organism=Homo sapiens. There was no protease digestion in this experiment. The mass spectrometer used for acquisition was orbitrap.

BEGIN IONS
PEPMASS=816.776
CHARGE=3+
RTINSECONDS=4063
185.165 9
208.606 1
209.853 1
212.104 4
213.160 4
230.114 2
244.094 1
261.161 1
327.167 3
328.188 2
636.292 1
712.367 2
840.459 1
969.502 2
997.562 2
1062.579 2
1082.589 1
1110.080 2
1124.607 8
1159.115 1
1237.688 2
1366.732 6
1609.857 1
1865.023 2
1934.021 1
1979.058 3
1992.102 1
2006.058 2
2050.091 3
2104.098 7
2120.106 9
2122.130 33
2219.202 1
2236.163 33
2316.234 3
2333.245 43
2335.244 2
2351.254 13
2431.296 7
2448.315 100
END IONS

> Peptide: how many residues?
Residue count: 22.

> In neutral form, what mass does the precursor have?
Taking the proton mass 1.00728 off the m/z and then multiplying by 3 gives 2447.306 Da.

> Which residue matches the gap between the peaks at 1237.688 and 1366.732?
The interval measures 129.044 and matches glutamate (E), residue mass 129.043.

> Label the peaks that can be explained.
230.114 y(2)+ +NP; 327.167 y(3)+ +P; 712.367 y(6)+ +KQE; 840.459 y(7)+ +K; 969.502 y(8)+ +E; 1082.589 y(9)+ +L; 1979.058 y(17)+; 2050.091 y(18)+ +A; 2236.163 y(20)+ +DA; 2335.244 y(21)+ +V; 213.160 b(2)+ +LV; 328.188 b(3)+ +D; 1124.607 b(11)+; 1237.688 b(12)+ +L; 1366.732 b(13)+ +E; 2122.130 b(19)+; 2219.202 b(20)+ +P; 2333.245 b(21)+ +N; 212.104 y(2)-H2O+; 1110.080 y(20)-NH3++; 1159.115 y(21)-H2O++; 2316.234 b(21)-NH3+; 185.165 a(2)+; 2448.315 prec+

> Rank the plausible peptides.
LVDAAVQRAAELELEKKQEPNP
Conf.: 99%

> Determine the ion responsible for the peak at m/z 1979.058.
The signal at m/z 1979.058 corresponds to y(17)+, namely the last 17 residues (VQRAAELELEKKQEPNP), charge 1+.

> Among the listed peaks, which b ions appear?
b2, b3, b11, b12, b13, b19, b20 and b21.

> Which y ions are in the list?
y2, y3, y6, y7, y8, y9, y17, y18, y20 and y21.